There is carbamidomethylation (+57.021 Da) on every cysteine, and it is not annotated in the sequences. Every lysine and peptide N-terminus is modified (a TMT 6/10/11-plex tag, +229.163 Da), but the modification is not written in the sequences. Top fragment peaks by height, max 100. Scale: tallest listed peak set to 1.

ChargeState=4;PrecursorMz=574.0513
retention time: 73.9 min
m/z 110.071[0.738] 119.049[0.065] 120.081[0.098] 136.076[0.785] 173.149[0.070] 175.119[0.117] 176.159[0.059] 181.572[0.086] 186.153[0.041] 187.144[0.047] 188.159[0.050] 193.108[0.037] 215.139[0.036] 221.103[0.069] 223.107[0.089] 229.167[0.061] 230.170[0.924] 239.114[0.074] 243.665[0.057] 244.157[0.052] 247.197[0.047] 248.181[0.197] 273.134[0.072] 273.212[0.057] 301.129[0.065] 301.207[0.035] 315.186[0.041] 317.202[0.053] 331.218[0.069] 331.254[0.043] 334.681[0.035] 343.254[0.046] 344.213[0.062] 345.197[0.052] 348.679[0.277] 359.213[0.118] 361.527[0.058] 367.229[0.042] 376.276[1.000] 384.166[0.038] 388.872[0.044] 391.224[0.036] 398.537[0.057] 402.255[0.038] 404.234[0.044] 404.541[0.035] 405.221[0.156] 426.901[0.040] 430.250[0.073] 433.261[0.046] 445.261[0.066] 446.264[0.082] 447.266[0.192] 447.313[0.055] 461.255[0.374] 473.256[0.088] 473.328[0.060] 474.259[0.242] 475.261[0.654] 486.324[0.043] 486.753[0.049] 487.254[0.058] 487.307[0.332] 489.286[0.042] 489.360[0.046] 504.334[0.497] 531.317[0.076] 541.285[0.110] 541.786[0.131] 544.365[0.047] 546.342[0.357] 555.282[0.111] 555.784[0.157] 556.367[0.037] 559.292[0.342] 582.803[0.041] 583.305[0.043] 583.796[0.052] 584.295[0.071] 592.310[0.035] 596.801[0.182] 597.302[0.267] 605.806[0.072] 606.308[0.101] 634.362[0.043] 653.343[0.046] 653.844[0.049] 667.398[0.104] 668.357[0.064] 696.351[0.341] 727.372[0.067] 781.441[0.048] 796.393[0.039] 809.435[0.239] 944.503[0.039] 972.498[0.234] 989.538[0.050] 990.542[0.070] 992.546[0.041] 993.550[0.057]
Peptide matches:
* EAEHLYHTLESSYQK (prob. 0.99)
Intensity explained: 60%; Bonds covered: 11 of 14; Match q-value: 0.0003; Protein: CLIP-associating protein 1 (Clasp1, Q80TV8); Location: 520-534; Species: Mus musculus; Precursor neutral mass: 2292.176 Da
Peak labels: y1 at 376.276, y2 at 504.334, y3 at 667.398, b1 at 359.213, b2 at 430.250, b3 at 559.292, b4 at 696.351, b4^2 at 348.679, b5 at 809.435, b5^2 at 405.221, b6 at 972.498, b6^2 at 486.753, b7^2 at 555.282, b8^2 at 605.806, y2-H2O at 486.324, y2-NH3 at 487.307, y2-NH3^2 at 244.157, b3-H2O at 541.285, b8-H2O^2 at 596.801, b9-H2O^2 at 653.343, a1 at 331.218, a2 at 402.255, a4 at 668.357, a5 at 781.441, a6 at 944.503, internal TL-CO at 187.144, internal TL at 215.139, internal HT-H2O at 221.103, internal HT at 239.114, internal YH-CO at 273.134, internal YH at 301.129, imm. H at 110.071, imm. Y at 136.076, cleaved tag at 230.170, b6^2+i at 487.254, b8-H2O^2+i at 597.302, b8^2+i at 606.308, b9-H2O^2+i at 653.844

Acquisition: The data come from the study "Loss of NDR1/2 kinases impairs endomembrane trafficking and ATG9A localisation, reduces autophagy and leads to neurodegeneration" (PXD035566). The sample was sourced from Mus musculus. The study asks how loss of the kinases NDR1 and NDR2 in neurons affects brain proteostasis, endocytosis and autophagy. Hippocampi from five neuron-specific Ndr1/2 double knockout mice and five control littermates at postnatal day 20 were TMT 10-plex labelled and analysed for total proteome and phosphoproteome. Only two runs are deposited: one high-pH fraction of the total proteome acquired with two fragmentation methods. Sample details: strain: C57BL/6J background; material: hippocampus; time: postnatal day 20; extract: total proteome (phospho-enrichment flow-through), high-pH reversed-phase fraction; tmt mix: 5 control and 5 Ndr1/2 double knockout hippocampi; fraction: high-pH fraction 4. Cleaved with trypsin. The mass spectrometer used was Orbitrap Eclipse, with HCD as the fragmentation method.